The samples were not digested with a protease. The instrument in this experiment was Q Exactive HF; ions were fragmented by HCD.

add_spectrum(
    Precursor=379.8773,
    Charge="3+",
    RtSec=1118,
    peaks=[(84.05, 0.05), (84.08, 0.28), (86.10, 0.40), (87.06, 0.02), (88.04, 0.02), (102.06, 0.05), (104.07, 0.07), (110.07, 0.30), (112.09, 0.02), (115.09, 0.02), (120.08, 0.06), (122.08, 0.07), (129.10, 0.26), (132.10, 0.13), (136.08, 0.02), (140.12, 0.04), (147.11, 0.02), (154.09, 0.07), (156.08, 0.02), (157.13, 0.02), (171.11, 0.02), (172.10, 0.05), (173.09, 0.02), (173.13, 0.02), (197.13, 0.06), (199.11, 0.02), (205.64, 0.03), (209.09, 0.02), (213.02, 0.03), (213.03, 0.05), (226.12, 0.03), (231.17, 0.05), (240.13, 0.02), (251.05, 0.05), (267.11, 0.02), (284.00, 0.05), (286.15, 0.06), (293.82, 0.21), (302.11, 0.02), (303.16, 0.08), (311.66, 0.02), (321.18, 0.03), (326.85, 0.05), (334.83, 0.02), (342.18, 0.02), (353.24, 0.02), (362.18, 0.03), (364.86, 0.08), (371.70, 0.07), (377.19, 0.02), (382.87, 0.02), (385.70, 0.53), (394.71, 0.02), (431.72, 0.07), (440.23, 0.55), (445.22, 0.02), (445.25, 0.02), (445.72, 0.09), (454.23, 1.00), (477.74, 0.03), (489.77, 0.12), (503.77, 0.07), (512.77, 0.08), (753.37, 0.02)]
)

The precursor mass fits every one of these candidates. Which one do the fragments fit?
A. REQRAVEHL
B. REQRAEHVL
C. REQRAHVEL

B, sequence REQRAEHVL. The b and y ions that match come to 4 for A, 7 for B and 4 for C.

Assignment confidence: confident, 99%
Annotated peaks:
132.10  y1 +L
231.17  y2 +V
286.15  b2 +RE
321.18  b5++ +QRA
385.70  b6++ +E
454.23  b7++ +H
503.77  b8++ +V
240.13  y4-H2O++
753.37  b6-NH3
377.19  b6-NH3++
445.22  b7-H2O++
445.72  b7-NH3++
267.11  internal EH
84.05  imm(E-H2O)
86.10  imm(L/I)
102.06  imm(E)
110.07  imm(H)
112.09  imm(R-NH3)